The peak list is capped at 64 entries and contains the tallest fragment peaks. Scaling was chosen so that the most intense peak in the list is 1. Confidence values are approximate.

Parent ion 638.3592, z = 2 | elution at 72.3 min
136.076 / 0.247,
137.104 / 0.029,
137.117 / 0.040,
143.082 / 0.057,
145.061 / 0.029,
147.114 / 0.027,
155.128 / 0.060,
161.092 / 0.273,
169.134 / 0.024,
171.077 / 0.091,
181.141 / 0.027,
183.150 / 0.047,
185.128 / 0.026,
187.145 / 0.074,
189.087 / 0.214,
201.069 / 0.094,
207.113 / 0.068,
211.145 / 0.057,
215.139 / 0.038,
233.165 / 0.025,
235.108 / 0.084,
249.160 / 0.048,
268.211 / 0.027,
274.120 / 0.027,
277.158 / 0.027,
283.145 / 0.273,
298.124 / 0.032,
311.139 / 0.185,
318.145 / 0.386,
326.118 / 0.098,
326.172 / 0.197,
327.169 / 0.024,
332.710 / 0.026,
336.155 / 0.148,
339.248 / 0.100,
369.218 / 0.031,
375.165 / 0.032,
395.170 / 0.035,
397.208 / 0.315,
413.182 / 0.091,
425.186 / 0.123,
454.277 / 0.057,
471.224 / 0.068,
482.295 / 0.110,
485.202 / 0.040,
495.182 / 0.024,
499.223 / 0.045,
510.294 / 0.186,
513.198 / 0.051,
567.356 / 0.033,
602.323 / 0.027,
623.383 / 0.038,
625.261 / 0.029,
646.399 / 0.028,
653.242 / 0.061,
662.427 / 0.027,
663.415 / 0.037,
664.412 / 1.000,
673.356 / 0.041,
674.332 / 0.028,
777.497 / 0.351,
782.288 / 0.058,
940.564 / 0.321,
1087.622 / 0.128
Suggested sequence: TSFYLPLDAIK[Label:13C(6)15N(2)] (firm, 99%)
Modifications: a heavy SILAC label on K11
Theoretical neutral mass: 1274.7002 Da
Error: +2.9 ppm
Share of listed intensity explained: 76%
Bonds covered: 9 of 10
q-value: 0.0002
Observed mass: 1274.704 Da
Assignments: 136.08 Y immonium, 137.12 y1-H2O, 155.13 y1, 161.09 a2, 171.08 b2-H2O, 183.15 internal-LP-CO, 185.13 internal-AI, 189.09 b2, 207.11 internal-SF-CO, 211.15 internal-LP, 235.11 internal-SF, 268.21 y2, 283.15 internal-FY-CO, 311.14 internal-FY, 318.15 b3-H2O, 326.17 internal-PLD, 332.71 y6²⁺, 336.16 b3, 339.25 y3, 397.21 internal-PLDA, 454.28 y4, 471.22 a4, 499.22 b4, 510.29 internal-PLDAI, 567.36 y5, 646.40 y6-H2O, 664.41 y6, 777.50 y7, 940.56 y8, 1087.62 y9

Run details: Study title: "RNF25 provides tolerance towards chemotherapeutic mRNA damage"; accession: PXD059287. organism=Homo sapiens. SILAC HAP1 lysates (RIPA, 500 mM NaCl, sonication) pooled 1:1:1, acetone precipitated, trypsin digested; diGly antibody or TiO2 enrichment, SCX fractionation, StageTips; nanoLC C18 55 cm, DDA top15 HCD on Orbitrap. Cleaved with trypsin. For these measurements the instrument was Q Exactive Plus and fragmentation was done by HCD.